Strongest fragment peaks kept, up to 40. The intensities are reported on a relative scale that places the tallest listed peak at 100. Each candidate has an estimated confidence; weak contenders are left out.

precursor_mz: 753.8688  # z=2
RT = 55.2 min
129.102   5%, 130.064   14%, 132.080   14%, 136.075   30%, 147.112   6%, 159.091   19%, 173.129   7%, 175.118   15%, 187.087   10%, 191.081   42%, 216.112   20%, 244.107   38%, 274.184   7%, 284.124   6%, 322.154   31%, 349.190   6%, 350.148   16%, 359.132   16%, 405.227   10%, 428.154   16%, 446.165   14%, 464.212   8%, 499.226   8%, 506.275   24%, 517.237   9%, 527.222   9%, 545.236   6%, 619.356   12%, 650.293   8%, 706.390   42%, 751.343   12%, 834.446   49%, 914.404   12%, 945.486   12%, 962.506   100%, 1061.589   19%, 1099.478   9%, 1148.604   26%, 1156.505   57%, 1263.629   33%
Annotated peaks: immonium W (159.091); y1 (175.118); a2 (216.112); b2 (244.107); y2 (274.184); b3 (359.132); y3 (405.227); b4-H2O (428.154); b4 (446.165); y4 (506.275); a5 (517.237); b5-H2O (527.222); b5 (545.236); y5 (619.356); y6 (706.390); y7 (834.446); y8-NH3 (945.486); y8 (962.506); y10 (1148.604); y11 (1263.629)
Putative peptide: GWDSVQQSITMVR, 99%
PTMs: none; Calculated monoisotopic mass: 1505.7297 Da; Bonds covered: 11 of 12; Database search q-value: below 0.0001; Source protein: Mast cell-expressed membrane protein 1 (MCEMP1, Q8IX19); Position in protein: 139-151; Protein's organism: Homo sapiens; Residues the ladder does not order: G1-W2

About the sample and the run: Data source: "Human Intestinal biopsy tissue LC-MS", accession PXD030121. Sample organism: Homo sapiens. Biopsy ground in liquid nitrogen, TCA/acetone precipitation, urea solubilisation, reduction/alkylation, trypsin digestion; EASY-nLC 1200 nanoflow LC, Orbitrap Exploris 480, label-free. Protein digestion was performed with trypsin. MS2 spectra: HCD, acquired on Orbitrap Exploris 480.